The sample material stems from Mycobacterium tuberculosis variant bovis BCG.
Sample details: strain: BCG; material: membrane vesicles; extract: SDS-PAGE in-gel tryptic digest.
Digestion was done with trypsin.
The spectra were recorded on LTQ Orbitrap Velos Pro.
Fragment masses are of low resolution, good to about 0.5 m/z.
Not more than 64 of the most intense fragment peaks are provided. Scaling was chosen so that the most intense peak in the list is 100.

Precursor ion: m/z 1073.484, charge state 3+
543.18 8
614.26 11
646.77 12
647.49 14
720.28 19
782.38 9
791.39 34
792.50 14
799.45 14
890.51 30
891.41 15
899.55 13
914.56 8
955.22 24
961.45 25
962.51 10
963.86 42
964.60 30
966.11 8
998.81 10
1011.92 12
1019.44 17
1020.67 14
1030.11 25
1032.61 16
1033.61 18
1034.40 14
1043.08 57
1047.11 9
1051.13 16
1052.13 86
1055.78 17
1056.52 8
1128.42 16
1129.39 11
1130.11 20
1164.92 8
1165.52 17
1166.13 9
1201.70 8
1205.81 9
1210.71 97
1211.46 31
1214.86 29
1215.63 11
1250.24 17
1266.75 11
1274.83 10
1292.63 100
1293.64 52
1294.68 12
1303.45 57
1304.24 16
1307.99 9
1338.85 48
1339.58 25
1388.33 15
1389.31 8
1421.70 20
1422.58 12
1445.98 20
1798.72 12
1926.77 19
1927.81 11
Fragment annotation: 720.28 y6; 791.39 y7; 890.51 y8; 961.45 y9; 1032.61 y10; 1292.63 y12; 646.77 y12++; 1421.70 y13; 1210.71 y22++; 1274.83 y23++; 1303.45 y24++; 1338.85 y25++; 1388.33 y26++; 1445.98 y27++; 543.18 b5; 614.26 b6; 799.45 b8; 899.55 b17++; 1926.77 b18; 963.86 b18++; 1164.92 b22++; 1214.86 b23++; 1250.24 b24++; 1307.99 b25++; 1201.70 y22-H2O++; 782.38 b8-NH3; 792.50 y7 iso1; 891.41 y8 iso1; 962.51 y9 iso1; 1293.64 y12 iso1; 1422.58 y13 iso1; 1927.81 b18 iso1
Best hit: DNVDVAGQPSM(+15.99)HGTDAWEPYAAVADSEITR
Probability: 98%
Next best: nothing close
Chemical formula: C136H204N38O51S | Matched intensity: 58% | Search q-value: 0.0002 | Measured neutral mass: 3217.430 Da